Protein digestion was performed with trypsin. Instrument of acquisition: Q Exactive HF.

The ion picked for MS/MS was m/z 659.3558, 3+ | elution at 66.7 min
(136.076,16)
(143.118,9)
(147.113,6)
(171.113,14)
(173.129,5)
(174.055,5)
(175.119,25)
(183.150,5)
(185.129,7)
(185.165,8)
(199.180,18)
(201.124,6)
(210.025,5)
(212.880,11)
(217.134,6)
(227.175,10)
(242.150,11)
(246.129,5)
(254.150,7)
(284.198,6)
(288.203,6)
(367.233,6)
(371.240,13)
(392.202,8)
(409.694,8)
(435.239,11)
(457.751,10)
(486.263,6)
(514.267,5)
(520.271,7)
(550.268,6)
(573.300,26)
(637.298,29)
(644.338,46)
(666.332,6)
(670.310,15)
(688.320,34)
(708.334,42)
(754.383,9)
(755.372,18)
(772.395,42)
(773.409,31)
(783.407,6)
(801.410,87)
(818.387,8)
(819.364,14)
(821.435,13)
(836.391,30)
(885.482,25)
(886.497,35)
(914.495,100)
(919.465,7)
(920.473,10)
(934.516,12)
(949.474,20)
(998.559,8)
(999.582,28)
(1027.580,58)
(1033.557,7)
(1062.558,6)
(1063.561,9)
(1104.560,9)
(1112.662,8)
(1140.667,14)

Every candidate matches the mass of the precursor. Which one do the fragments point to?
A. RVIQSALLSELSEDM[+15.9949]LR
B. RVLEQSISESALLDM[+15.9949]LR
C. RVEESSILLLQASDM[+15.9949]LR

Selected: C, RVEESSILLLQASDM[+15.9949]LR. Compare the matched b and y ions: 4 for A, 6 for B and 16 for C.

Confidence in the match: 99%
Fragment assignments: internal-SI-CO (173.129); y1 (175.119); internal-IL-CO (199.180); internal-SI (201.124); internal-IL (227.175); internal-LQ (242.150); y2 (288.203); y3-CH4SO (371.240); b7-H2O++ (392.202); y7-H2O++ (409.694); y3 (435.239); b8++ (457.751); b4 (514.267); y4 (550.268); y5-CH4SO (573.300); y5 (637.298); y6-CH4SO (644.338); b6-H2O (670.310); b6 (688.320); y6 (708.334); y7-CH4SO (772.395); b7-H2O (783.407); b7 (801.410); y7-H2O (818.387); y7-NH3 (819.364); y7 (836.391); y8-CH4SO (885.482); a8 (886.497); b8 (914.495); y8 (949.474); y9-CH4SO (998.559); a9 (999.582); b9 (1027.580); y9 (1062.558); a10 (1112.662); b10 (1140.667)